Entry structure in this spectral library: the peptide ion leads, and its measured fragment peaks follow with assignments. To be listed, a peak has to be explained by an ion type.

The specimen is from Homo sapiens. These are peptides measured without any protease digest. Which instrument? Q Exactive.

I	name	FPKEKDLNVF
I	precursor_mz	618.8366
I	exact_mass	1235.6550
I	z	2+
MZ;I;ion
120.08;1.00;immonium F
166.09;0.46;y(1)
245.13;0.17;b(2)
265.16;0.18;y(2)
502.27;0.12;b(4)
545.30;0.32;y(9)^2
610.31;0.14;p-NH3^2
745.39;0.13;b(6)
858.47;0.24;b(7)
955.47;0.61;b(8)-NH3
972.52;0.92;b(8)
992.54;0.48;y(8)
1043.59;0.80;a(9)
1071.58;0.78;b(9)
1089.58;0.15;y(9)
How sure: confident, 99%